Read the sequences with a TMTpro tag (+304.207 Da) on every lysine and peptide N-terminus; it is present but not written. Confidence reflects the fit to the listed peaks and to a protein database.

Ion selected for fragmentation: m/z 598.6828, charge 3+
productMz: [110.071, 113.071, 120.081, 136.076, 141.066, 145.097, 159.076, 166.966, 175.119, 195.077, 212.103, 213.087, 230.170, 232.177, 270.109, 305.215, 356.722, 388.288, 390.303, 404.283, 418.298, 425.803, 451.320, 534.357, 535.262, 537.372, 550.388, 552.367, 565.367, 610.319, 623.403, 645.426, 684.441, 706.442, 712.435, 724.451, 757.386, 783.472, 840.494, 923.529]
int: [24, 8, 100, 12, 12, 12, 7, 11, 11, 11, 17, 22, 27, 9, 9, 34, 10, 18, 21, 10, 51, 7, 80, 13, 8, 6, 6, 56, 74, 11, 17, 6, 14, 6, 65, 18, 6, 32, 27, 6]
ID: IFFAGTETATK (confidence 99%)
Elemental formula: C71[13C]14H134N14[15N]4O23
Calculated mass: 1793.0220 Da
Mass error: +2.5 ppm
Matched intensity: 72%
Bond coverage: 9 of 10
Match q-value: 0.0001
From protein: Amine oxidase [flavin-containing] A (MAOA, P21397)
Species: Homo sapiens
What each peak is: 120.081 is immonium F; 141.066 is int(GT-H2O); 159.076 is int(GT); 305.215 is intact tag; 390.303 is a1; 418.298 is b1; 451.320 is y1; 534.357 is y2-H2O; 537.372 is a2; 552.367 is y2; 565.367 is b2; 623.403 is y3; 684.441 is a3; 706.442 is y4-H2O; 712.435 is b3; 724.451 is y4; 783.472 is b4; 840.494 is b5; 923.529 is b6-H2O

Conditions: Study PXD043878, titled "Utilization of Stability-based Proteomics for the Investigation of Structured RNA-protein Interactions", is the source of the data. The biological material was derived from Homo sapiens. LNCaP nuclear lysates treated with RNA ligands; SPROX, TPP or triple helix pulldown; iFASP digestion, TMT 16-plex labelling, offline C18 cleanup; LC-MS/MS on Orbitrap Exploris 480. Conditions of this sample: strain: LNCaP; material: nuclear lysate. Peptides were produced with trypsin as the protease. Acquired on Orbitrap Exploris 480 with HCD.